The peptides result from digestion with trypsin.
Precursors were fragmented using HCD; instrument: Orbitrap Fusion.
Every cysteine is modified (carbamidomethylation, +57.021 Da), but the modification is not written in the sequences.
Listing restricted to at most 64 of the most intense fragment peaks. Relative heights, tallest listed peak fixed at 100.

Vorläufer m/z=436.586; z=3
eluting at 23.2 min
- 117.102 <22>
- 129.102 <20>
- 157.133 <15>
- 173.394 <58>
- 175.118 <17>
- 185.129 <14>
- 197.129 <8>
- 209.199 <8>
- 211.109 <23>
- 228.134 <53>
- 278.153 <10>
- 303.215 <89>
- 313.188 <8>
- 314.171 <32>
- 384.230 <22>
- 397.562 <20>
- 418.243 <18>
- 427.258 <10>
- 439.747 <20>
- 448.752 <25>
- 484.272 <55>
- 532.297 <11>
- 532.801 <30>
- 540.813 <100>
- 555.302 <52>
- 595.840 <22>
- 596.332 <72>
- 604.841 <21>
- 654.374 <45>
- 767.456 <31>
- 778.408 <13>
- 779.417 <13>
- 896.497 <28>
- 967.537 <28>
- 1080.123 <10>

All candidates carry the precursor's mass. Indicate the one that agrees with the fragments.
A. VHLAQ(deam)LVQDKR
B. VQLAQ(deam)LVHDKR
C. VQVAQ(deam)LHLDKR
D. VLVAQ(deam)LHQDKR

The answer is B, VQLAQ(deam)LVHDKR.

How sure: 99%
Labelled peaks: int(LA-CO) at 157.133; y1 at 175.118; int(LA) at 185.129; b2-NH3 at 211.109; b2 at 228.134; y4^2 at 278.153; y2 at 303.215; int(QLA) at 313.188; int(LAQ(deam)) at 314.171; y6^2 at 384.230; y3 at 418.243; int(LAQ(deam)L) at 427.258; y7-H2O^2 at 439.747; y7^2 at 448.752; y8^2 at 484.272; y9-NH3^2 at 532.297; y9^2 at 540.813; y4 at 555.302; y10-H2O^2 at 595.840; y10-NH3^2 at 596.332; y10^2 at 604.841; prec^2 at 654.374; y6 at 767.456; y7 at 896.497; y8 at 967.537